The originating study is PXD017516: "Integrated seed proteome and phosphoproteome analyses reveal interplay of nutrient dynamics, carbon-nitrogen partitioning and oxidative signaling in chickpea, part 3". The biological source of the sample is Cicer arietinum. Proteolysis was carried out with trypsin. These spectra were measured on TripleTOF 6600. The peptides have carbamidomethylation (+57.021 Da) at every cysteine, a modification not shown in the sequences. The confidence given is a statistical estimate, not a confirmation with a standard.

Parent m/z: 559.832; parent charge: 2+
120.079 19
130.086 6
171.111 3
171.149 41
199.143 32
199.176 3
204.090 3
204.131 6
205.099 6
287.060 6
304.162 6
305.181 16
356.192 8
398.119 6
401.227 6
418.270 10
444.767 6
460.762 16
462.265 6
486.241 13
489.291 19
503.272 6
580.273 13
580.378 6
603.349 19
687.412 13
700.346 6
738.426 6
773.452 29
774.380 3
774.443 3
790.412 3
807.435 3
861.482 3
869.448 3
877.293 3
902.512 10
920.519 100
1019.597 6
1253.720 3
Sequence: VVFGLNALTGK 0.99
PTMs: none; Molecular formula: C52H87N13O14; Organism: Cicer arietinum; Order not shown by the fragments: G4-L5, N6-A7, G10-K11
Peak assignments: 204.131 = y2+; 305.181 = y3+; 418.270 = y4+; 603.349 = y6+; 773.452 = y8+; 920.519 = y9+; 460.762 = y9++; 1019.597 = y10+; 199.143 = b2+; 130.086 = y1-NH3+; 902.512 = y9-H2O+; 171.149 = a2+; 171.111 = int. GL; 205.099 = int. FG; 356.192 = int. GLNA; 120.079 = F immonium